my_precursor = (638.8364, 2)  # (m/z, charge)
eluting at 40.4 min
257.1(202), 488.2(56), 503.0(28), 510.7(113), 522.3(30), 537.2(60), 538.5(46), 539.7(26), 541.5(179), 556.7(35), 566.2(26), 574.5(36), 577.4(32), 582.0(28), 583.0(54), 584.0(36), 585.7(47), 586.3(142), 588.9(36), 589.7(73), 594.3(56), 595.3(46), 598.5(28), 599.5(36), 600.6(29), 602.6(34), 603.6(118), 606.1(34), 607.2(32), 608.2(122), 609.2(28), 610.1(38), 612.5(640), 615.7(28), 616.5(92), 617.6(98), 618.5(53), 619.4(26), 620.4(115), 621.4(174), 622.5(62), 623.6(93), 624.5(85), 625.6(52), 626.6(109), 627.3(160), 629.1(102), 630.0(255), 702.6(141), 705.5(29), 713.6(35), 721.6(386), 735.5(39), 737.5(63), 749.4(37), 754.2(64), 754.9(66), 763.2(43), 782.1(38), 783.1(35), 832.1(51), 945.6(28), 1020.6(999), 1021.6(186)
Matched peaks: [(257.1, "b2+"), (510.7, "y10++"), (522.3, "b5-H2O+"), (537.2, "y5+"), (627.3, "b6+"), (630.0, "prec-H2O++"), (737.5, "y7+"), (1020.6, "y10+"), (1021.6, "y10+ isotope")]
Proposed sequence: (cam)-AQPSVSLGAAYR (doubtful, 30%)

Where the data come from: Organism(s): Rattus norvegicus. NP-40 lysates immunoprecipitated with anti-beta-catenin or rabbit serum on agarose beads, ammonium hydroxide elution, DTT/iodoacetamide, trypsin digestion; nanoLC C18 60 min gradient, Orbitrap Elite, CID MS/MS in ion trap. Conditions of this sample: strain: A10 (ATCC CRL-1476); material: aortic vascular smooth muscle cells; medium: high glucose DMEM with 10% fetal bovine serum; treatment: rabbit serum control pull-down; extract: immunoprecipitate eluate. Digestion protease: trypsin. How were the spectra acquired? On LTQ Orbitrap Elite, using CID. Fragment m/z values are accurate only to about 0.5.